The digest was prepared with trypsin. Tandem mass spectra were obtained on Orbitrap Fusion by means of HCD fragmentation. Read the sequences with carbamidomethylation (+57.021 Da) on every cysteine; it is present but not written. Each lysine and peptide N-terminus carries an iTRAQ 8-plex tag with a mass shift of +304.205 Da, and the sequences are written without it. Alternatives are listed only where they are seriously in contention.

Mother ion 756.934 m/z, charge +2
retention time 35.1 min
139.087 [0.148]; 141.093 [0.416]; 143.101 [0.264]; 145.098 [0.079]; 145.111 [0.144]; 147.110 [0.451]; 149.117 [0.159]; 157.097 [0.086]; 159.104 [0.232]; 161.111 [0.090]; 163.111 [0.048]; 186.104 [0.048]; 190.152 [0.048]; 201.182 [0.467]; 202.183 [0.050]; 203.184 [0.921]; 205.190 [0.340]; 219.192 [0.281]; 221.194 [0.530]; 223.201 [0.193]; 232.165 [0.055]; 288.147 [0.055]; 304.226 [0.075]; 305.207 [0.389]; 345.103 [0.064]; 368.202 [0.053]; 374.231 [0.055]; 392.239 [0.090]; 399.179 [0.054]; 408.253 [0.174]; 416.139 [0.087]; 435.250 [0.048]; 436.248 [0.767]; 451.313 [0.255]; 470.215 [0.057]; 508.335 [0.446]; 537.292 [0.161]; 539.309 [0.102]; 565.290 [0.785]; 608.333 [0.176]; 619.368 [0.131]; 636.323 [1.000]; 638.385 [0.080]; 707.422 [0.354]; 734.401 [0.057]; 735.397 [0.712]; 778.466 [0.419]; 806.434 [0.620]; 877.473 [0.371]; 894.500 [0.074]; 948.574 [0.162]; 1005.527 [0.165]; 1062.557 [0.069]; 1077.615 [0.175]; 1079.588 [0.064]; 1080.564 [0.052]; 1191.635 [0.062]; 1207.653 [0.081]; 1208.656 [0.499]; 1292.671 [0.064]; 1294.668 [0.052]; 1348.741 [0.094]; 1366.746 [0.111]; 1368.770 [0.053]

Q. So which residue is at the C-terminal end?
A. That is lysine (K).

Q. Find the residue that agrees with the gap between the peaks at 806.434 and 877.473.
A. The gap amounts to 71.039; the matching residue is alanine (A) at residue mass 71.037.

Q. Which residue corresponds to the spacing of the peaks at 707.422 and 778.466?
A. Gap 71.044: alanine (A), residue mass 71.037.

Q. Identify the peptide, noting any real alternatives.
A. MEAVAAQGK
Conf.: 99%

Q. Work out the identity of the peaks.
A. 451.313 [y1 +K] | 508.335 [y2 +G] | 707.422 [y4 +AQ] | 778.466 [y5 +A] | 948.574 [y7 +AV] | 1077.615 [y8 +E] | 539.309 [y8²⁺] | 436.248 [b1 +M] | 565.290 [b2 +E] | 636.323 [b3 +A] | 735.397 [b4 +V] | 806.434 [b5 +A] | 877.473 [b6 +A] | 1005.527 [b7 +Q] | 1062.557 [b8 +G] | 619.368 [y3-NH3] | 408.253 [a1] | 537.292 [a2] | 608.333 [a3] | 305.207 [cleaved tag]